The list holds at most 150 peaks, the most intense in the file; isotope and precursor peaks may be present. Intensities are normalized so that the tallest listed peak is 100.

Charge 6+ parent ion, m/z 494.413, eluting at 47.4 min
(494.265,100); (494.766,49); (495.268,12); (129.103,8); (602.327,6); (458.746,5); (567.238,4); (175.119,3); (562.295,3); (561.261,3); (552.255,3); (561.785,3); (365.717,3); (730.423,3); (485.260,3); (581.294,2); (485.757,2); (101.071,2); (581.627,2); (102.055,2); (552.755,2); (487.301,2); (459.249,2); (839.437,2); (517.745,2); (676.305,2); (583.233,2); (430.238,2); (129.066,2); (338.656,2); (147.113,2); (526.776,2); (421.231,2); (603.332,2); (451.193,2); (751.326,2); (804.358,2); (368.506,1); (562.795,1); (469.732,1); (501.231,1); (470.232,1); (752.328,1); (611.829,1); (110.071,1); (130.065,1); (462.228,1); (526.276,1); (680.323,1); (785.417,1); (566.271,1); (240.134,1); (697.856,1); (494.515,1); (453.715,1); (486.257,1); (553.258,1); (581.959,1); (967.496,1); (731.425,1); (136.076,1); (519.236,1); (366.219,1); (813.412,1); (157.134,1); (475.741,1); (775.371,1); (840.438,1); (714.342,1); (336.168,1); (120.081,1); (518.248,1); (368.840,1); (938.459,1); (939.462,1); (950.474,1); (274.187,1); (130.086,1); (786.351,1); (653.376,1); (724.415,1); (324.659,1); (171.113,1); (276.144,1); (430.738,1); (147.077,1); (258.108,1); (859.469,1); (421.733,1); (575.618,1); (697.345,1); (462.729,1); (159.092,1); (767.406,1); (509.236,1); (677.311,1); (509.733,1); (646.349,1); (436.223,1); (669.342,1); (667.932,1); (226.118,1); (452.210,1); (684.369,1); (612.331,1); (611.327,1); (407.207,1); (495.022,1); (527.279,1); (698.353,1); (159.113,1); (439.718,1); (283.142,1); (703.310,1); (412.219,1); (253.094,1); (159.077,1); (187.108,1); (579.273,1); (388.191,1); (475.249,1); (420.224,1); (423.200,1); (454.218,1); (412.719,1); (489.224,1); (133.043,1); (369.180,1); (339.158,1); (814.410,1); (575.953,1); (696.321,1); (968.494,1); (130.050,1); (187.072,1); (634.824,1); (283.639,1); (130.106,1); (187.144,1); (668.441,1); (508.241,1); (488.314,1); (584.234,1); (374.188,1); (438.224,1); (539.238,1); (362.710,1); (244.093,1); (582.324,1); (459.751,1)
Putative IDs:
- KDGHQPGWQSVPTHDPQVQDAANHAIK: 90%
Modifications: none
Calculated mass: 2960.4278 Da
Cleavages seen: 11 of 26
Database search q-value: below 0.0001
Observed mass: 2960.434 Da
Stretches of unproven order: K1-Q5, P6-W8, P12-D15, P16-V18, A22-I26
Peak identities:
m/z 129.103: y1-H2O+
m/z 561.261: b10++
m/z 552.255: b10-H2O++
m/z 581.294: y16+++
m/z 101.071: imm Q
m/z 581.627: y16+++ M+1
m/z 552.755: b10-H2O++ M+1
m/z 839.437: y8+
m/z 517.745: b9++
m/z 676.305: internal PTHDPQ
m/z 147.113: y1+
m/z 451.193: internal PTHD
m/z 110.071: imm H
m/z 566.271: b5+
m/z 453.715: b8++
m/z 553.258: b10-H2O++ M+2
m/z 581.959: y16+++ M+2
m/z 967.496: y9+
m/z 475.741: y9-NH3++
m/z 840.438: y8+ M+1
m/z 336.168: internal PTH
m/z 518.248: b9++ M+1
m/z 950.474: y9-NH3+
m/z 130.086: y1-NH3+
m/z 653.376: y6+
m/z 724.415: y7+
m/z 258.108: internal DAA
m/z 159.092: imm W
m/z 509.236: b9-NH3++
m/z 677.311: internal PTHDPQ M+1
m/z 509.733: b9-NH3++ M+1
m/z 646.349: y12++
m/z 226.118: b2-H2O+
m/z 283.142: b3-H2O+
m/z 703.310: b7-NH3+
m/z 412.219: internal QSVP
m/z 475.249: y9-H2O++
m/z 420.224: y8++
m/z 454.218: b8++ M+1
m/z 968.494: y9+ M+1
m/z 283.639: b5++
m/z 362.710: y7++

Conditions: Sample conditions: material: tempeh; extract: SDS lysate, S-Trap tryptic peptides. Proteolytic enzyme: trypsin. Recorded with HCD fragmentation (instrument: Orbitrap Exploris 480).